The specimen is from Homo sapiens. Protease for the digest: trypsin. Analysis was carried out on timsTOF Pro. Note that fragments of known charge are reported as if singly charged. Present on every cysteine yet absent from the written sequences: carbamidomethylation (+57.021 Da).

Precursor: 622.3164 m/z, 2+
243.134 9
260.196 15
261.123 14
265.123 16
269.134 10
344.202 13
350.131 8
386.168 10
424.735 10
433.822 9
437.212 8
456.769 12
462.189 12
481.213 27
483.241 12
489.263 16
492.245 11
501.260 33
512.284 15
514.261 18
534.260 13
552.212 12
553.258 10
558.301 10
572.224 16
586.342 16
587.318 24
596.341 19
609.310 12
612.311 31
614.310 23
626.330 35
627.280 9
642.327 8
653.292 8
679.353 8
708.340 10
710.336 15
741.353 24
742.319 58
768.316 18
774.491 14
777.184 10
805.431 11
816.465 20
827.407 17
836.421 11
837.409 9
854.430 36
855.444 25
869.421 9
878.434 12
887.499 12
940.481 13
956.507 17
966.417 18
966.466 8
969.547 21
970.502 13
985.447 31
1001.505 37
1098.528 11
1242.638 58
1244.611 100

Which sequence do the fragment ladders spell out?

Precursor m/z 622.3164, charge 2+, neutral mass 1242.618 Da.

y ions in order from the C-terminus, measured from water plus a proton (19.018):
y2 260.196: +241.178 = perhaps K + L/I (order unknown)
y4 489.263: +229.067 = perhaps D + N (order unknown)
y5 626.330: +137.067 = H
y6 741.353: +115.023 = D
y7 854.430: +113.077 = L/I
y8 1001.505: +147.075 = F
Final y -> MH+: 242.12 = perhaps E + L/I, or K + N, or N + Q (order unknown)

b ions in order from the N-terminus, measured from a proton (1.007):
b2 243.134: +242.127 = perhaps E + L/I, or K + N (order unknown)
b 869.421: +626.287 = an unresolved gap
What remains between the final b ion and the whole peptide (MH+, less water)? 356.19 = an unresolved gap

Between the cleavages of b 869.421 and y 489.263, by the precursor mass: 114.05 = N
Between the cleavages of b 869.421 and y 260.196, by the precursor mass: 115.02 = D

Combined: <242.127>FLDHND<241.178>. These steps give only the mass of each gap. L stands for leucine or isoleucine, which have the same mass.

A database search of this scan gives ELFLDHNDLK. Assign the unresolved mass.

Gap 242.127 -> EL (242.127)
Gap 241.178 -> LK (241.179)
Calculated mass 1242.624 Da; observed 1242.618 Da.

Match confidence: near certain
Explained peaks:
b2: 243.134
y2: 260.196
y4: 489.263
y8-H2O 2+: 492.245
y8 2+: 501.260
y5-NH3: 609.310
y5: 626.330
y6: 741.353
y7-H2O: 836.421
y7-NH3: 837.409
y7: 854.430
b7: 869.421
b8-H2O: 966.417
y8: 1001.505